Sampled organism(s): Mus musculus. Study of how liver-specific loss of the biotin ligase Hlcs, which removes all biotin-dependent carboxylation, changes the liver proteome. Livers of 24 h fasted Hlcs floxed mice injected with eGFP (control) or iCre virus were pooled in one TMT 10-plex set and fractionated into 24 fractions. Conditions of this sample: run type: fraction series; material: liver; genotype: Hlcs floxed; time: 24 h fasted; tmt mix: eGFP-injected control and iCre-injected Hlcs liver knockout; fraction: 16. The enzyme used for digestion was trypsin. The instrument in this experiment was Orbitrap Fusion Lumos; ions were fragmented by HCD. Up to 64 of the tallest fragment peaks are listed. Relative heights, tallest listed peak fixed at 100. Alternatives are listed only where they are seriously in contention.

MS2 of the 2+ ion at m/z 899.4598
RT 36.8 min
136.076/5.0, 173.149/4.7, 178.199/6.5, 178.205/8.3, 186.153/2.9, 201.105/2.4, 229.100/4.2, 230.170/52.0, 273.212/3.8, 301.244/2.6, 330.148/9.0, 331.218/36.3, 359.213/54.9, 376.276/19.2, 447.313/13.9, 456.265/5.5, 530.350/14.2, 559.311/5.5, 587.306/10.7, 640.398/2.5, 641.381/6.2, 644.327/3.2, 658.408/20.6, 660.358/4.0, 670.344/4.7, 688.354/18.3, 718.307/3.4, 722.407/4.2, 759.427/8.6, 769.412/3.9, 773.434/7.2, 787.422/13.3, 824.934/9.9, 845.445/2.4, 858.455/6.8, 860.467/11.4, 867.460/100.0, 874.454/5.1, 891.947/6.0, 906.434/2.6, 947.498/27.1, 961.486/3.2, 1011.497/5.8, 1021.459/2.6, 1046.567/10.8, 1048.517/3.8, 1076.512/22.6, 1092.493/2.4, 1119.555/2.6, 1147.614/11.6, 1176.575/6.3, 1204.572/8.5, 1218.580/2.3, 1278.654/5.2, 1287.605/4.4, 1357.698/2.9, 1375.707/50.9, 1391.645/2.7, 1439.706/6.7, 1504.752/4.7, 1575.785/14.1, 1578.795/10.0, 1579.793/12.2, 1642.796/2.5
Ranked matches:
  [TMT6plex]-EPMTVSSDQM[Oxidation]AK[TMT6plex] | 99%
Formula: C69[13C]8H130N16[15N]2O26S2
Theoretical neutral mass: 1796.9054 Da
Intensity explained: 81%
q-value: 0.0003
Organism: Mus musculus
Neutral mass: 1796.905 Da
Order not fixed by the main ion series: none
Explained peaks: 230.170 intact tag, 330.148 internal PMT, 331.218 a1, 359.213 b1, 376.276 y1, 447.313 y2, 456.265 b2, 530.350 y3-CH4SO, 559.311 a3, 587.306 b3, 658.408 y4-CH4SO, 660.358 a4, 670.344 b4-H2O, 688.354 b4, 722.407 y4, 759.427 a5, 769.412 b5-H2O, 773.434 y5-CH4SO, 787.422 b5, 860.467 y6-CH4SO, 867.460 precursor-CH4SO++, 874.454 b6, 947.498 y7-CH4SO, 961.486 b7, 1011.497 y7, 1046.567 y8-CH4SO, 1048.517 a8, 1076.512 b8, 1147.614 y9-CH4SO, 1176.575 a9, 1204.572 b9, 1278.654 y10-CH4SO, 1287.605 b10-CH4SO, 1375.707 y11-CH4SO, 1439.706 y11